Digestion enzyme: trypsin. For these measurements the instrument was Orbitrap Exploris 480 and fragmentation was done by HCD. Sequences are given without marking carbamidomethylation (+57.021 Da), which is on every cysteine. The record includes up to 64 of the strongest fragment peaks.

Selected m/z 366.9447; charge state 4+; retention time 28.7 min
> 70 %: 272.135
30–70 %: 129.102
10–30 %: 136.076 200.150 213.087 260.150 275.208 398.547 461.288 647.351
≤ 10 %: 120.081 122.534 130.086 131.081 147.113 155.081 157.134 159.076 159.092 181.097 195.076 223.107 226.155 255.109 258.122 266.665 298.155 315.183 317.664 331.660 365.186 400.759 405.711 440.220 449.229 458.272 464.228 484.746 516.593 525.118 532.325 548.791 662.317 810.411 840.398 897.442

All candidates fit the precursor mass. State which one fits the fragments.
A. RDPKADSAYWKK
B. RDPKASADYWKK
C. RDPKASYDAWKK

The peptide is RDPKASYDAWKK (C).

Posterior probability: 99%
Matched peaks: y1-H2O (129.102), y1-NH3 (130.086), int. AS-CO (131.081), Y immonium (136.076), y1 (147.113), int. AS (159.076), W immonium (159.092), int. DP (213.087), int. PK (226.155), b2-NH3 (255.109), int. AW (258.122), y4 2+ (266.665), b2 (272.135), y2 (275.208), int. WK (315.183), y10 3+ (398.547), y6 2+ (405.711), b11 3+ (440.220), y7 2+ (449.229), y3 (461.288), y8 2+ (484.746), y4 (532.325), y9 2+ (548.791), y5 (647.351), int. PKASYD (662.317), y6 (810.411), y7 (897.442)